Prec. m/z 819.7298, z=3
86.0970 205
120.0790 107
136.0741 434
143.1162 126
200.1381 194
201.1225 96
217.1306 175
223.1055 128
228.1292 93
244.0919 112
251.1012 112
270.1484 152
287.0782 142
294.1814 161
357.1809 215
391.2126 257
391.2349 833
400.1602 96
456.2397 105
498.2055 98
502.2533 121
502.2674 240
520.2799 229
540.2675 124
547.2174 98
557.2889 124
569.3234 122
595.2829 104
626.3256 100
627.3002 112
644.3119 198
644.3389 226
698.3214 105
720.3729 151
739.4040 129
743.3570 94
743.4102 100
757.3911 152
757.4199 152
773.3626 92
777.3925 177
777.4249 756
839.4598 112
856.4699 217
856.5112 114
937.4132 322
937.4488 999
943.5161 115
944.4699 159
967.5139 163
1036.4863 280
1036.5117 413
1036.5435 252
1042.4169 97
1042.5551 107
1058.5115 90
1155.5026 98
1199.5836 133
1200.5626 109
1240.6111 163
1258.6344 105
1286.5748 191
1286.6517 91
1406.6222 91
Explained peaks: 294.1814: y2, 391.2349: y3, 520.2799: y4, 777.4249: y7, 937.4488: y8, 1036.5117: y9, 1199.5836: y10, 201.1225: b2, 644.3389: b6, 757.4199: b7, 856.4699: b8, 1042.5551: b10, 1258.6344: b12, 502.2674: y4-H2O, 270.1484: b3-H2O, 626.3256: b6-H2O, 627.3002: b6-NH3, 739.4040: b7-H2O, 839.4598: b8-NH3, 967.5139: b9-H2O, 1240.6111: b12-H2O, 244.0919: int. DQ, 357.1809: int. LDQ, 86.0970: imm(L/I), 120.0790: imm(F), 136.0741: imm(Y)
First choice: ISSLDQLVEGESYVC(+57.02)GSIEPFK
Estimated confidence: 0.99
Modifications: carbamidomethylation on C15
Monoisotopic mass: 2456.1781 Da
Mass error: -4.3 ppm
Explained intensity: 56%
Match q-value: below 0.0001
Source protein: Serine/threonine-protein kinase DCLK1 (DCLK1, O15075)

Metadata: Origin (species): Homo sapiens. Proteolysis: trypsin. The mass spectrometer used for acquisition was TripleTOF 5600.